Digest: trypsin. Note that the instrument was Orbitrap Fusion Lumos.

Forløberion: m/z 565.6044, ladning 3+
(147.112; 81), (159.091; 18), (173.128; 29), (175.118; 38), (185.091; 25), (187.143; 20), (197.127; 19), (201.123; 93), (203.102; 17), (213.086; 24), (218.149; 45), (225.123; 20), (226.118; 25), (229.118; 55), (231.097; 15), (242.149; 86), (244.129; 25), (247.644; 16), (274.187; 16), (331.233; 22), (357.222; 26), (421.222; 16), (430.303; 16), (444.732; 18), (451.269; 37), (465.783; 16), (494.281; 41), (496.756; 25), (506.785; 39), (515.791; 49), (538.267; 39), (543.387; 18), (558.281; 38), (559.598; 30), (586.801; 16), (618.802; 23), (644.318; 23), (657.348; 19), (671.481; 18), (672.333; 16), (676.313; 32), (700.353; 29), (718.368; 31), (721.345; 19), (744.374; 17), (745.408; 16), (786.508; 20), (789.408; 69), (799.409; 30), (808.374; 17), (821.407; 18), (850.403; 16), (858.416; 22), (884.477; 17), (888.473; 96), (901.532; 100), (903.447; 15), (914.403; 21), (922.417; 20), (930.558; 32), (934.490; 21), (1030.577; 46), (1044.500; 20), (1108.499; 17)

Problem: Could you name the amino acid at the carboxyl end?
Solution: R (arginine).

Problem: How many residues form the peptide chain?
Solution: Residues: 13.

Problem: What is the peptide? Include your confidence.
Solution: ETIDKWNSYHM(+15.99)VR
Probability: 99%
Competing matches: none close

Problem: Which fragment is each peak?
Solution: 159.091 is imm. W, 175.118 is y1, 203.102 is a2, 213.086 is b2-H2O, 231.097 is b2, 274.187 is y2, 357.222 is y3-CH4SO, 421.222 is y3, 494.281 is y4-CH4SO, 558.281 is y4, 559.598 is parent-H2O+++, 586.801 is y9-CH4SO++, 618.802 is y9++, 644.318 is y10-CH4SO++, 657.348 is y5-CH4SO, 676.313 is y10++, 721.345 is y5, 744.374 is y6-CH4SO, 808.374 is y6, 858.416 is y7-CH4SO, 922.417 is y7, 1044.500 is y8-CH4SO, 1108.499 is y8